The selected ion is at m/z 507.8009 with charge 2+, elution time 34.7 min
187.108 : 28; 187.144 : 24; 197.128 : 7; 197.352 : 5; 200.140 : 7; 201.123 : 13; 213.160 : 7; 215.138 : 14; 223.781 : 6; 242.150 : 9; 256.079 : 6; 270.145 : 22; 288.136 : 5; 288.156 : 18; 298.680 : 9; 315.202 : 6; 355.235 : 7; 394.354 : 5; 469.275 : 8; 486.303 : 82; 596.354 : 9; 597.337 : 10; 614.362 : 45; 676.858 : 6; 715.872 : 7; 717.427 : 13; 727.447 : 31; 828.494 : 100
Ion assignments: [(486.30, "y4"), (614.36, "y5 +Q"), (727.45, "y6 +L"), (828.49, "y7 +T"), (187.11, "b2 +SV"), (288.16, "b3 +T"), (469.28, "y4-NH3"), (596.35, "y5-H2O"), (597.34, "y5-NH3"), (298.68, "y5-H2O++"), (270.15, "b3-H2O"), (187.14, "internal TL-CO"), (197.13, "internal TL-H2O"), (201.12, "internal VT"), (215.14, "internal TL"), (242.15, "internal LQ")]
Call: SVTLQPTLR - very strong, 99%
Mods: none
Monoisotopic mass: 1013.5869 Da
Explained intensity: 84%
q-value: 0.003
Protein match: Uncharacterized protein (CT1804, Q8KBI3)
Observed mass: 1013.587 Da
Cleavage: one end was not made by the enzyme
Order not fixed by the main ion series: S1-V2, P6-R9

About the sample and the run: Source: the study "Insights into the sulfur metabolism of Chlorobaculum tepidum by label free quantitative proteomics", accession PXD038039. The sample under study is from Chlorobaculum tepidum TLS. Experimental condition: material: extracellular sulfur globules; time: 20 hours post incubation. The peptides come from proteins digested with trypsin. Note that fragmentation was by HCD.